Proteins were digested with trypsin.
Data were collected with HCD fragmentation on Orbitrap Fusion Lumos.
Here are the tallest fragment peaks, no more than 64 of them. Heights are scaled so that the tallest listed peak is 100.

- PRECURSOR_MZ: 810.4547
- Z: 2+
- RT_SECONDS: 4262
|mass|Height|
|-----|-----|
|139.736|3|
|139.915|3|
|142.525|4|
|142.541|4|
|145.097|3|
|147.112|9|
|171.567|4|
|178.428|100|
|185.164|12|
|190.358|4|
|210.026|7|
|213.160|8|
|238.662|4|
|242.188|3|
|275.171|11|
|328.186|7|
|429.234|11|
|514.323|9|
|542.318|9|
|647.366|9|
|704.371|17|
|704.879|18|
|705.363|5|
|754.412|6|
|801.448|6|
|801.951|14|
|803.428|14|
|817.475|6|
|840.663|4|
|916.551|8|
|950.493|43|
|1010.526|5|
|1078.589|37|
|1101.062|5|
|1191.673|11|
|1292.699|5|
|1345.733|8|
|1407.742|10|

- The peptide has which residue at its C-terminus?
  The residue is lysine (K).

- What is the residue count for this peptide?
  It has 15 residues.

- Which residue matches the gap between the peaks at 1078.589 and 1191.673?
  The separation is 113.084, consistent with leucine or isoleucine (L/I) at residue mass 113.084.

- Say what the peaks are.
  y1 +K at 147.112; y3 +GA at 275.171; y8 at 803.428; y9 +F at 950.493; y10 +K at 1078.589; y11 +L at 1191.673; y13 +DT at 1407.742; b2 +LV at 213.160; b3 +D at 328.186; b4 +T at 429.234; b5 +L at 542.318; b7 +KF at 817.475; b8 +V at 916.551; b12 at 1345.733; a2 at 185.164; a5 at 514.323; p-H2O++ at 801.448; internal LK at 242.188

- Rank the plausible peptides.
  LVDTLKFVTQAEGAK, 99%